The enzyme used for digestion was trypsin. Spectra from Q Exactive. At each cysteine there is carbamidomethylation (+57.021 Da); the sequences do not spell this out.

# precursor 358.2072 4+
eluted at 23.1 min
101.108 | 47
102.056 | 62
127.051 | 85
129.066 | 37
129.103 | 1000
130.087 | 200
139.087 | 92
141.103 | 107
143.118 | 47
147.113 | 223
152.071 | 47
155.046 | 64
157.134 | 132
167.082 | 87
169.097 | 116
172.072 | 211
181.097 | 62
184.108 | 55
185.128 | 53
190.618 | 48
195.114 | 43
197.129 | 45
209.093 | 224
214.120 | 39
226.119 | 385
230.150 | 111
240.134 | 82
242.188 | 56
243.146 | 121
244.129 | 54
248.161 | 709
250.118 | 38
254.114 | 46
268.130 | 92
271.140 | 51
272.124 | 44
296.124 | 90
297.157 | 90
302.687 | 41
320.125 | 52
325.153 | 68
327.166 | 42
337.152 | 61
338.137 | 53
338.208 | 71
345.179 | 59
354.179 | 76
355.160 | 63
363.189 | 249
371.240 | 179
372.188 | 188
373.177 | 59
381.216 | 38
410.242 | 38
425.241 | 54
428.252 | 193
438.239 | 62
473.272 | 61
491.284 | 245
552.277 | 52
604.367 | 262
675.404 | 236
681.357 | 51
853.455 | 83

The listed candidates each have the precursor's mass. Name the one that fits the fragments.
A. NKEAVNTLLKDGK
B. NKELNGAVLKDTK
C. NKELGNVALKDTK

NKELGNVALKDTK, option C. Totals of matched b and y ions: 3 for A, 9 for B and 11 for C.

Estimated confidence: high, 99%
Interpreted peaks:
147.113 y1
248.161 y2
363.189 y3
491.284 y4
604.367 y5
302.687 y5^2+
675.404 y6
338.208 y6^2+
473.272 y9^2+
243.146 b2
372.188 b3
129.103 y1-H2O
130.087 y1-NH3
230.150 y2-H2O
345.179 y3-H2O
226.119 b2-NH3
354.179 b3-H2O
355.160 b3-NH3
157.134 AL-CO internal
172.072 GN internal
185.128 AL internal
214.120 NV internal
242.188 LK internal
244.129 KD internal
271.140 GNV internal
428.252 KELG internal
101.108 immonium K
102.056 immonium E